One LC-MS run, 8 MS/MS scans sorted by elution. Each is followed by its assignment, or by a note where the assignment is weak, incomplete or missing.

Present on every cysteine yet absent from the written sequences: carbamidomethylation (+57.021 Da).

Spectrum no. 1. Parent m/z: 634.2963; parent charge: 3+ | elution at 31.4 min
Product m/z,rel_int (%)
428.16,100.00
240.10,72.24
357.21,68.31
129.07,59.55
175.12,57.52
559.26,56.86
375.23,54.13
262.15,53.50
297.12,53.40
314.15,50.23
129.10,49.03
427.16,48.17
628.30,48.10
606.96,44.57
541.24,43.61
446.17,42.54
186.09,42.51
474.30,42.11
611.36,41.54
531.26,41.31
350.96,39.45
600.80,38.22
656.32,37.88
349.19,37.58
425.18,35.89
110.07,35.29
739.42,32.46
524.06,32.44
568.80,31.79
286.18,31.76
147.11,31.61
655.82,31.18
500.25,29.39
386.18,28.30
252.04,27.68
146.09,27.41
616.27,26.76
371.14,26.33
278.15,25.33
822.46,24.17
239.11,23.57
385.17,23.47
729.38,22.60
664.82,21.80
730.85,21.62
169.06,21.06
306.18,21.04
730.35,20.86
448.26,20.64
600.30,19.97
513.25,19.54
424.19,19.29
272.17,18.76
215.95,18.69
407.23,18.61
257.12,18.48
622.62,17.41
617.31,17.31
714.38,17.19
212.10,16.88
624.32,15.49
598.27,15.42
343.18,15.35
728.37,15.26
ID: QQGQMQ[Deamidated]GQQM[Oxidation]QHVISR - 60%; alternatively QQGQMQGQ[Deamidated]QM[Oxidation]QHVISR - 20%; alternatively QQGQMQGQQ[Deamidated]M[Oxidation]QHVISR - 15%
Ions assigned, assuming the first: {"110.07": "immonium H", "175.12": "y1", "239.11": "b2-H2O", "240.10": "b2-NH3", "257.12": "b2", "262.15": "y2", "297.12": "b3-NH3", "306.18": "y5²⁺", "314.15": "b3", "375.23": "y3", "424.19": "b4-H2O", "425.18": "b4-NH3", "446.17": "internal-GQMQ[Deamidated]", "474.30": "y4", "600.30": "y10²⁺", "611.36": "y5", "628.30": "precursor-H2O³⁺", "655.82": "y11-H2O²⁺", "656.32": "y11-H2O²⁺+i", "664.82": "y11²⁺", "739.42": "y6", "822.46": "y7-CH4SO"}

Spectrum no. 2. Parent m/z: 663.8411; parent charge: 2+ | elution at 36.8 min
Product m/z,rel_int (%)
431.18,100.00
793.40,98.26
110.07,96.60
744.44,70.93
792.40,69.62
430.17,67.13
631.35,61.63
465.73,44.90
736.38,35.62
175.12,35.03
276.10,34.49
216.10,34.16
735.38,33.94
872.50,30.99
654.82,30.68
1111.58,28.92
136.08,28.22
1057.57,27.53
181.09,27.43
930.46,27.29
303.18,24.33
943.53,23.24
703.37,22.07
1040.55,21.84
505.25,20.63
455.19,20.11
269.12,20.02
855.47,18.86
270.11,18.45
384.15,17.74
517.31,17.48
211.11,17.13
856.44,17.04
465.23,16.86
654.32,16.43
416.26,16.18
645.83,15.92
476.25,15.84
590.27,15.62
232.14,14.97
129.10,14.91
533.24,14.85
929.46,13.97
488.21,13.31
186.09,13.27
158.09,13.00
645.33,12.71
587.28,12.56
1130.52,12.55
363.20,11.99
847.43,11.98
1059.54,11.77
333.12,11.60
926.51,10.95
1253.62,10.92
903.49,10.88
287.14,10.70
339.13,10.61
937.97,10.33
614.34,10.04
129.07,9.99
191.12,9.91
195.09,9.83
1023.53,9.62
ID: TNAN[Ammonia-loss]AQINTLAGR - 75%; alternatively other - 25%
Ions assigned: {"158.09": "y1-NH3", "175.12": "y1", "216.10": "b2", "232.14": "y2", "269.12": "b3-H2O", "270.11": "b3-NH3", "287.14": "b3", "303.18": "y3", "384.15": "b4", "416.26": "y4", "455.19": "b5", "517.31": "y5", "631.35": "y6", "744.44": "y7", "855.47": "y8-NH3", "872.50": "y8", "926.51": "y9-NH3", "943.53": "y9", "1023.53": "y10-NH3", "1040.55": "y10", "1111.58": "y11"}

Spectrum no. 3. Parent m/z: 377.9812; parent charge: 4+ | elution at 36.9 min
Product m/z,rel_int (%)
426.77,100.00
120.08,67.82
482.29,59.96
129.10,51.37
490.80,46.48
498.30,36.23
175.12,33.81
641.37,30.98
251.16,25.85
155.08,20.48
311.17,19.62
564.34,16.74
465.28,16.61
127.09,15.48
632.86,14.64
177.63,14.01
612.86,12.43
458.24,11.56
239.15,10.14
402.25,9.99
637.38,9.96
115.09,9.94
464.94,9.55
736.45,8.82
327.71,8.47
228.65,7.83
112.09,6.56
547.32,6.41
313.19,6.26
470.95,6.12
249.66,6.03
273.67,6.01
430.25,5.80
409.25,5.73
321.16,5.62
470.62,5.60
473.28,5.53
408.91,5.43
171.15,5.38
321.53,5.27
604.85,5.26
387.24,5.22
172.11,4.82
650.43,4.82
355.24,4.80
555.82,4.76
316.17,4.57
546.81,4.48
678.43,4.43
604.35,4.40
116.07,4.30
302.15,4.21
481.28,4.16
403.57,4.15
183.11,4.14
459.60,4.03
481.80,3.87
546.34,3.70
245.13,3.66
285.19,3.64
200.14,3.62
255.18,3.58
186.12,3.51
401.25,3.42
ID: VKGPFQVVRPP[Oxidation]LR - 65%; alternatively VKGPFQVVRP[Oxidation]PLR - 10%; alternatively other - 25%
Ions assigned, assuming the first: {"112.09": "immonium R-NH3", "120.08": "immonium F", "127.09": "internal-GP-CO", "155.08": "internal-GP", "175.12": "y1", "183.11": "b4-NH3²⁺", "186.12": "internal-KG", "245.13": "internal-PF", "249.66": "y4²⁺", "285.19": "b3", "302.15": "internal-GPF", "327.71": "y5²⁺", "355.24": "internal-VVR", "401.25": "y3", "408.91": "y10³⁺", "409.25": "y10³⁺+i", "426.77": "y7²⁺", "430.25": "internal-KGPF", "470.62": "y12³⁺", "470.95": "y12³⁺+i", "481.28": "y4-NH3", "482.29": "y8-NH3²⁺", "490.80": "y8²⁺", "498.30": "y4", "555.82": "y9-NH3²⁺", "564.34": "y9²⁺", "604.35": "y10-NH3²⁺", "604.85": "y10-NH3²⁺+i", "612.86": "y10²⁺", "632.86": "y11-NH3²⁺", "637.38": "y5-NH3", "641.37": "y11²⁺", "736.45": "y6-NH3"}

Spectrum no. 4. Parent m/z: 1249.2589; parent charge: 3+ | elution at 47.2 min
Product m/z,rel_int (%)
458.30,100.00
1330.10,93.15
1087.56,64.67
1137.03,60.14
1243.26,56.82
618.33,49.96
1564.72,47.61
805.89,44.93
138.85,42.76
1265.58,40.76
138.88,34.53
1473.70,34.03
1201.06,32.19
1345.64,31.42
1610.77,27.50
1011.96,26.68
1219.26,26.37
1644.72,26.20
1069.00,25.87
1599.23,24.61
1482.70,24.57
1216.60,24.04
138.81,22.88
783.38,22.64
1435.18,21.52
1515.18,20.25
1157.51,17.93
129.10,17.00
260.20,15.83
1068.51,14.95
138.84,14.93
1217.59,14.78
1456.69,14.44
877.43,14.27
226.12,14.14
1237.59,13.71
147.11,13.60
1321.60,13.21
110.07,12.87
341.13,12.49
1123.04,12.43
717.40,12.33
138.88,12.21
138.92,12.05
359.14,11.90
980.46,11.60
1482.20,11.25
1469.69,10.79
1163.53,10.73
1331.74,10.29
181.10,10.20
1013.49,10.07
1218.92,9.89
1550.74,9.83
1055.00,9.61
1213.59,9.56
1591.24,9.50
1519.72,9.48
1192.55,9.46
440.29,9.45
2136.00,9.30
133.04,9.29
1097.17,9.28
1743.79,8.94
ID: SQ[Deamidated]GPQQRPPLLQQCCNELHQEEPLCVCPTLK - 20%; alternatively SQGPQ[Deamidated]QRPPLLQQCCNELHQEEPLCVCPTLK - 10%; alternatively SQGPQQ[Deamidated]RPPLLQQCCNELHQEEPLCVCPTLK - 10%; alternatively other - 60%
Ions assigned, assuming the first: {"110.07": "immonium H", "129.10": "y1-H2O", "133.04": "immonium C(cam)", "147.11": "y1", "226.12": "internal-PQ", "260.20": "y2", "341.13": "internal-CPT-H2O", "359.14": "internal-CPT", "440.29": "y4-H2O", "458.30": "y4", "618.33": "y5", "717.40": "y6", "783.38": "b7", "805.89": "y13²⁺", "877.43": "y7", "1011.96": "b17²⁺", "1068.51": "b18²⁺", "1069.00": "b18²⁺+i", "1087.56": "y9", "1137.03": "b19²⁺", "1192.55": "b20-NH3²⁺", "1201.06": "b20²⁺", "1216.60": "y10", "1243.26": "precursor-H2O³⁺", "1265.58": "b21²⁺", "1321.60": "b22-NH3²⁺", "1330.10": "b22²⁺", "1345.64": "y11", "1435.18": "b24²⁺", "1456.69": "y12-NH3", "1473.70": "y12", "1482.20": "y24²⁺", "1482.70": "y24²⁺+i", "1515.18": "b25²⁺", "1564.72": "b26²⁺", "1610.77": "y13", "1644.72": "b27²⁺", "1743.79": "b29²⁺", "2136.00": "b18"}

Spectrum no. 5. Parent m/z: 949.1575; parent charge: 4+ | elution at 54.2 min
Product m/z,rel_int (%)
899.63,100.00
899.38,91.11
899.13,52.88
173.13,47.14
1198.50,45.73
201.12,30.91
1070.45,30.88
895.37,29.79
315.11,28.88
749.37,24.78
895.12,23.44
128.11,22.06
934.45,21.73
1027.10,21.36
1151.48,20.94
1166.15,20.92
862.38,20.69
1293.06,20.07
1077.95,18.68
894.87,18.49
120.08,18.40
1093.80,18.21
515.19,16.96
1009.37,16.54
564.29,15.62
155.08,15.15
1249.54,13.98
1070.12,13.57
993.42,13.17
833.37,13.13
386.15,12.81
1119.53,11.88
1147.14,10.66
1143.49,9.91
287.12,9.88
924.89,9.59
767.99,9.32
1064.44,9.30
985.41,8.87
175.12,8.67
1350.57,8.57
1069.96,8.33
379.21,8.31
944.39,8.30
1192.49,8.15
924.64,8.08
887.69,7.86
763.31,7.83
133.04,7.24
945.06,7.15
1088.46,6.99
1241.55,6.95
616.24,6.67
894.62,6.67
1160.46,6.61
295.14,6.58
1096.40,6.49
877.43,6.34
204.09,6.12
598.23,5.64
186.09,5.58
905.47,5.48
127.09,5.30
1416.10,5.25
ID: VTPGCAETFMDSPVFGQGQGQEQGQGQGQGQGQGFR and a potassium ion in place of a proton (+37.956 Da), position not fixed by the fragments - 40%; alternatively other - 60%
Ions assigned: {"120.08": "immonium F", "133.04": "immonium C(cam)", "173.13": "a2", "175.12": "y1", "201.12": "b2", "315.11": "internal-PGC", "379.21": "y3", "386.15": "internal-PGCA", "515.19": "internal-PGCAE", "564.29": "y5", "616.24": "internal-PGCAET", "749.37": "y7", "877.43": "y8", "899.13": "y34⁴⁺", "899.38": "y34⁴⁺+i", "899.63": "y34⁴⁺+2i", "934.45": "y9", "985.41": "y19²⁺", "1077.95": "y21²⁺", "1119.53": "y11", "1151.48": "y22²⁺", "1192.49": "y23-NH3²⁺", "1249.54": "y24²⁺", "1293.06": "y25²⁺", "1350.57": "y26²⁺", "1416.10": "y27²⁺"}

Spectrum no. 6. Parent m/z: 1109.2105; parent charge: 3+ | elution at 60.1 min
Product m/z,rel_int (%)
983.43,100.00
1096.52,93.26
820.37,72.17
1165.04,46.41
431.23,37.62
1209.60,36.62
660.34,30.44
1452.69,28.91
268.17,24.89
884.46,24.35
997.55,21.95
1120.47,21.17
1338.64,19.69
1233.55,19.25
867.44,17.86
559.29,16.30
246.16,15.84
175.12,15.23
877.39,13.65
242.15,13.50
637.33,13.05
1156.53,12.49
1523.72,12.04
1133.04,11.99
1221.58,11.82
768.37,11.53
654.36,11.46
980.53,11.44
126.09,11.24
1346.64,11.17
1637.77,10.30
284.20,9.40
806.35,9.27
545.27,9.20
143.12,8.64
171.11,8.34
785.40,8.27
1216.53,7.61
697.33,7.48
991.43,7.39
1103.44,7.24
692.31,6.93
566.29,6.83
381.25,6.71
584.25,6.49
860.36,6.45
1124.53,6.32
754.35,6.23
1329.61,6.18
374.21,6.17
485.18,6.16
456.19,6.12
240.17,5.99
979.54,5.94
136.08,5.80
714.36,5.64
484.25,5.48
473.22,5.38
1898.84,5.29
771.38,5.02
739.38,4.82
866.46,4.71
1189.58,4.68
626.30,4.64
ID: GILQGNAMVLPK[Acetyl]YNM[Oxidation]NANEILYCTQGQAR - 85%; alternatively other - 15%
Modified residues: acetylation on K12 and oxidation on M15; Matched intensity: 83%; Cleavages seen: 21 of 28
Ions assigned: {"126.09": "immonium K(ac)-NH3", "136.08": "immonium Y", "143.12": "a2", "171.11": "b2", "175.12": "y1", "240.17": "internal-PK[Acetyl]-CO", "242.15": "internal-LQ", "246.16": "y2", "268.17": "internal-PK[Acetyl]", "284.20": "b3", "374.21": "y3", "381.25": "internal-LPK[Acetyl]", "431.23": "y4", "545.27": "internal-PK[Acetyl]YN", "559.29": "y5", "566.29": "b6-NH3", "637.33": "b7-NH3", "654.36": "b7", "660.34": "y6", "692.31": "internal-PK[Acetyl]YNM[Oxidation]", "768.37": "b8-NH3", "785.40": "b8", "806.35": "internal-PK[Acetyl]YNM[Oxidation]N", "820.37": "y7", "866.46": "b9-H2O", "867.44": "b9-NH3", "884.46": "b9", "979.54": "b10-H2O", "980.53": "b10-NH3", "983.43": "y8", "997.55": "b10", "1096.52": "y9", "1133.04": "y19-CH4SO²⁺", "1156.53": "y19-NH3²⁺", "1165.04": "y19²⁺", "1189.58": "y20-CH4SO²⁺", "1209.60": "y10", "1221.58": "y20²⁺", "1338.64": "y11", "1452.69": "y12", "1523.72": "y13", "1637.77": "y14", "1898.84": "y16"}

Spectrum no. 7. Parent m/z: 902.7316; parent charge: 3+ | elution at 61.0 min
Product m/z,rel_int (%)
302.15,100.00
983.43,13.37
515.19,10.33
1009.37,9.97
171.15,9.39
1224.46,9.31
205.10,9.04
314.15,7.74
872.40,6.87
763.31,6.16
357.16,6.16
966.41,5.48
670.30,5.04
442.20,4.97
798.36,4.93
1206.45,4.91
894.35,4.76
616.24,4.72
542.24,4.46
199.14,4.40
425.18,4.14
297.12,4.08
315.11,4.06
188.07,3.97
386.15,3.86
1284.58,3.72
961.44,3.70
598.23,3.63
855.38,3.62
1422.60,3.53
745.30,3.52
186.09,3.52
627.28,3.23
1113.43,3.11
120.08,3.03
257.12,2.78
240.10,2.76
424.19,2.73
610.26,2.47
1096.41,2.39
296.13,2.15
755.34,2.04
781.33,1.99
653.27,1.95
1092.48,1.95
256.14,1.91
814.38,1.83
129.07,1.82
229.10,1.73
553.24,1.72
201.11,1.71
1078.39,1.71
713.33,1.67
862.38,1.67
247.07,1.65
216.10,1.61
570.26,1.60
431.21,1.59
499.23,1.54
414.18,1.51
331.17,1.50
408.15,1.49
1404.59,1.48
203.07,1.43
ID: VVPGCAETFMDSQPMQGQQQGQPW - 90%
Modified residues: only the fixed ones; Matched intensity: 62%; Cleavages seen: 8 of 23
Ions assigned: {"120.08": "immonium F", "171.15": "a2", "186.09": "internal-QG", "199.14": "b2", "201.11": "internal-PM-CO", "203.07": "internal-DS", "205.10": "y1", "216.10": "internal-SQ", "229.10": "internal-PM", "247.07": "internal-MD", "257.12": "internal-QQ", "302.15": "y2", "314.15": "internal-QGQ", "315.11": "internal-PGC", "357.16": "internal-QPM", "386.15": "internal-PGCA", "414.18": "internal-VPGC", "442.20": "internal-QGQQ", "515.19": "internal-PGCAE", "542.24": "internal-PMQGQ", "616.24": "internal-PGCAET", "670.30": "internal-PMQGQQ", "713.33": "b7", "814.38": "b8", "961.44": "b9", "1092.48": "b10", "1284.58": "y11", "1404.59": "b13-H2O", "1422.60": "b13"}

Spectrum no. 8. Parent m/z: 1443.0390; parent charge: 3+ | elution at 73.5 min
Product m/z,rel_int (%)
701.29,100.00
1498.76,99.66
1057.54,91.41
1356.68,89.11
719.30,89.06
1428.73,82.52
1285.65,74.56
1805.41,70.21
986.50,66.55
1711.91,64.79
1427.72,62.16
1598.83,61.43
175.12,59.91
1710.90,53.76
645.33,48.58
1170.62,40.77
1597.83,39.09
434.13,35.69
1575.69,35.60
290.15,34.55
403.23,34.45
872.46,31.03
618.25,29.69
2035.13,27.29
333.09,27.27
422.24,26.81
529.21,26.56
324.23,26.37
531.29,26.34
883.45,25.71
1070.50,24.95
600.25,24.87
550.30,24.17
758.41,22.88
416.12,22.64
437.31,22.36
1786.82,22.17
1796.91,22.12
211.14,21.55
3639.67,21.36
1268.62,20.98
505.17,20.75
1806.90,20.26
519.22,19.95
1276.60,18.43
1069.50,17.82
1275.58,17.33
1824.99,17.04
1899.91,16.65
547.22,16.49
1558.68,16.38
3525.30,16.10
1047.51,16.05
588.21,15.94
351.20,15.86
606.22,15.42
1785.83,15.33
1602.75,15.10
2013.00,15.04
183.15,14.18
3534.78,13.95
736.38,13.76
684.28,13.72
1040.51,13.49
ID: CGDTIATPPGVAQWFYNN[Deamidated]GNEPLILVAAADIANNLNQLDR - 55%; alternatively CGDTIATPPGVAQWFYNNGN[Deamidated]EPLILVAAADIANNLNQLDR - 10%; alternatively CGDTIATPPGVAQWFYN[Deamidated]NGNEPLILVAAADIANNLNQLDR - 10%; alternatively CGDTIATPPGVAQ[Deamidated]WFYNNGNEPLILVAAADIANNLNQLDR - 5%; alternatively other - 20%
Ions assigned, assuming the first: {"175.12": "y1", "183.15": "internal-PL-CO", "211.14": "internal-PL", "290.15": "y2", "324.23": "internal-PLI", "333.09": "b3", "351.20": "internal-PPGV", "403.23": "y3", "416.12": "b4-H2O", "422.24": "internal-PPGVA", "434.13": "b4", "437.31": "internal-PLIL", "519.22": "a5", "529.21": "b5-H2O", "531.29": "y4", "547.22": "b5", "550.30": "internal-PPGVAQ", "600.25": "b6-H2O", "618.25": "b6", "645.33": "y5", "701.29": "b7-H2O", "719.30": "b7", "758.41": "y6", "872.46": "y7", "986.50": "y8", "1040.51": "y9-NH3", "1057.54": "y9", "1069.50": "b11", "1170.62": "y10", "1285.65": "y11", "1356.68": "y12", "1427.72": "y13", "1428.73": "y13+i", "1498.76": "y14", "1597.83": "y15", "1598.83": "y15+i", "1710.90": "y16", "1711.91": "y16+i"}

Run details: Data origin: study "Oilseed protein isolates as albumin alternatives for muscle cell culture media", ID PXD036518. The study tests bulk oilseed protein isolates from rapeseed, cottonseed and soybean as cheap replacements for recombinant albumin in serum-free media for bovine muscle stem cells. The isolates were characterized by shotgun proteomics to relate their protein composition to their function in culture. Sample details: organism: Brassica napus; material: rapeseed protein isolate; extract: alkaline extraction, acid precipitation, soluble at pH 7.2, ultrafiltration 3 kDa. Digested with trypsin. Instrument = Orbitrap Exploris 480; fragmentation = HCD.